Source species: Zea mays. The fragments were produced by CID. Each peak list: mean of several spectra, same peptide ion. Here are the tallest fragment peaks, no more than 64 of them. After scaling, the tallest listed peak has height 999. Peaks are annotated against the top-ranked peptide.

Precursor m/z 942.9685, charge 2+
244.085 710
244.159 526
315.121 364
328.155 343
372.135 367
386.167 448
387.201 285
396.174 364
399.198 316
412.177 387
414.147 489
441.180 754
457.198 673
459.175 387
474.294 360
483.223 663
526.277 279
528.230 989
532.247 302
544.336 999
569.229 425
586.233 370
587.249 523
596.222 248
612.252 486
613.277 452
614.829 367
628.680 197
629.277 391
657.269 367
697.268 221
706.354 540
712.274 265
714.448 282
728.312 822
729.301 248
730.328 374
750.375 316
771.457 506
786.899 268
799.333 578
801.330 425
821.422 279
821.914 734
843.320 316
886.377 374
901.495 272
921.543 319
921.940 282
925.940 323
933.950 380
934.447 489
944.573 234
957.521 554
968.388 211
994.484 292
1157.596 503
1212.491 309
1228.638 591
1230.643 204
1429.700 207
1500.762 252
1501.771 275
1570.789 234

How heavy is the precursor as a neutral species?
Applying (m/z − 1.00728) × 2 yields 1883.922 Da.

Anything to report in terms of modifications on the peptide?
No modification to report.

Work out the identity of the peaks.
244.16 (y2), 544.34 (y5), 714.45 (y7), 771.46 (y8), 957.52 (y10), 1157.60 (y12), 1228.64 (y13), 614.83 (y13++), 750.38 (y16++), 1570.79 (y17), 821.42 (y18++), 244.09 (b2), 315.12 (b3), 386.17 (b4), 457.20 (b5), 528.23 (b6), 657.27 (b7), 728.31 (b8), 799.33 (b9), 706.35 (y15-NH3++), 968.39 (b11-NH3), 629.28 (a7), 933.95 (parent-H2O++), 934.45 (parent-NH3++)

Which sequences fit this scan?
NEAAAAEAAEGEGAVATKPK, 99%

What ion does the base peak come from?
The ion at m/z 544.336 is y5, corresponding to the last 5 residues (ATKPK), charge 1+.

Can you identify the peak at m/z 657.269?
The signal at m/z 657.269 is annotated b7: the first 7 residues (NEAAAAE), charge 1+.

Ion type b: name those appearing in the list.
b2, b3, b4, b5, b6, b7, b8 and b9.